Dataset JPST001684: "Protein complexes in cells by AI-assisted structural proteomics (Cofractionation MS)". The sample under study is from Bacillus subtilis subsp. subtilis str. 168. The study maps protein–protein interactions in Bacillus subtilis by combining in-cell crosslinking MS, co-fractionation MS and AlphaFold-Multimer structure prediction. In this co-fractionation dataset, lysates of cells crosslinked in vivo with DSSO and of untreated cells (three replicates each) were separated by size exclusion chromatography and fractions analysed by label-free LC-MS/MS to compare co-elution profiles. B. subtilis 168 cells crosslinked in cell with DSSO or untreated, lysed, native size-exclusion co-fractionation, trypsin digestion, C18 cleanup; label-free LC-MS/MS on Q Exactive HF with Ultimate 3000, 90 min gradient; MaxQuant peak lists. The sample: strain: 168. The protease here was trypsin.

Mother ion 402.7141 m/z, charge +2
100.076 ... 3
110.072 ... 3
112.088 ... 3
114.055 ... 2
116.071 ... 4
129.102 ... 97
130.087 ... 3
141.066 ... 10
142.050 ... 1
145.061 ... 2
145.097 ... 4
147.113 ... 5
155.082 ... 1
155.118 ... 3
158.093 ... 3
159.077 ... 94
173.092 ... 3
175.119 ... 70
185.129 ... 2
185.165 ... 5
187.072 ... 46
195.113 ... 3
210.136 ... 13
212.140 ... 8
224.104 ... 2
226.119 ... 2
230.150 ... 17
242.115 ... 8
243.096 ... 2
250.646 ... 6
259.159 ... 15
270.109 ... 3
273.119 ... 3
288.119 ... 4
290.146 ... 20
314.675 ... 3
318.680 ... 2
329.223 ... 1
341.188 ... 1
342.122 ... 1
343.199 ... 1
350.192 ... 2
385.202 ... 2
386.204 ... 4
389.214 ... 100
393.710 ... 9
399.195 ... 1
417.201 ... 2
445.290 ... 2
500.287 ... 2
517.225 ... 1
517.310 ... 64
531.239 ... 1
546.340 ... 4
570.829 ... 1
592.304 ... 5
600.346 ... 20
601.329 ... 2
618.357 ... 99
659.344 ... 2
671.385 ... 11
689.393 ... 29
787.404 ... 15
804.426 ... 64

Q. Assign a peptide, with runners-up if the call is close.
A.
1. DATKVDR [0.99]

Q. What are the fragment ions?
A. 112.088 -> imm R-17; 145.097 -> internal AT-28; 155.082 -> internal AT-18; 158.093 -> y1-17; 159.077 -> a2; 173.092 -> internal AT; 175.119 -> y1; 187.072 -> b2; 212.140 -> internal TK-18; 230.150 -> internal TK; 250.646 -> y4-17(2+); 259.159 -> y4(2+); 270.109 -> b3-18; 273.119 -> y2-17; 288.119 -> b3; 290.146 -> y2; 343.199 -> internal KVD; 389.214 -> y3; 393.710 -> precursor-18(2+); 500.287 -> y4-17; 517.310 -> y4; 600.346 -> y5-18; 601.329 -> y5-17; 618.357 -> y5; 671.385 -> y6-18; 689.393 -> y6; 804.426 -> precursor

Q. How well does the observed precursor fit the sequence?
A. The calculated m/z comes out at 402.7141, for an error of -0.1 ppm.

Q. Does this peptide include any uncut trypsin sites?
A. 1 left uncut: after K4.